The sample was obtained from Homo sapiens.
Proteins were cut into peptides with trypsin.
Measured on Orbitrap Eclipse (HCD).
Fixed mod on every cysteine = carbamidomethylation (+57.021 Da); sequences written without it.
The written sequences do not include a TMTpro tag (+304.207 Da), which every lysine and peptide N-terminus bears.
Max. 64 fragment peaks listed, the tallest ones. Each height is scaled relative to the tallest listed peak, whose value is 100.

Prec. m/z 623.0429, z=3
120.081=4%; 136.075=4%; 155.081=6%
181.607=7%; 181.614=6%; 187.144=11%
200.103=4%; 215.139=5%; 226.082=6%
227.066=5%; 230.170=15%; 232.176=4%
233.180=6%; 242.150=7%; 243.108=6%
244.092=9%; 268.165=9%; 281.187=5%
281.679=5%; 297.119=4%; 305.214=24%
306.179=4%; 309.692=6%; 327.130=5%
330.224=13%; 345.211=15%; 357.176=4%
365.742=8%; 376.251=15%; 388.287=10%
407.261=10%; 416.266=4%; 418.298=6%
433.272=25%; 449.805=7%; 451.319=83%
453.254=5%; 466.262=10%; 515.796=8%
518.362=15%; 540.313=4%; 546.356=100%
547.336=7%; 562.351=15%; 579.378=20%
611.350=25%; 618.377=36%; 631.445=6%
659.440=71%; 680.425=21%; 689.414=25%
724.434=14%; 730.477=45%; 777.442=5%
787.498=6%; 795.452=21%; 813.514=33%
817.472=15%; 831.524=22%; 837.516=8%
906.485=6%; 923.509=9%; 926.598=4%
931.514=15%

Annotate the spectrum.
y1 at 451.32; b3 at 618.38; y2 at 611.35; b4 at 689.41; tag ion at 305.21; b6 at 931.51; b5 at 817.47; y3 at 724.43; y4 at 837.52; b2 at 547.34; b1 at 418.30; y2^2 at 306.18

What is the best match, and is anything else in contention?
LEAAQNVLLCK
Probability correct: 0.90
Probably mixed in: AGLLATLQDTQK, charge 3, m/z 623.04; its peaks: b2 at 433.27; b3 at 546.36; y2 at 579.38; b4 at 659.44; y3 at 680.43; b5 at 730.48; y4 at 795.45; b6 at 831.52; y5 at 923.51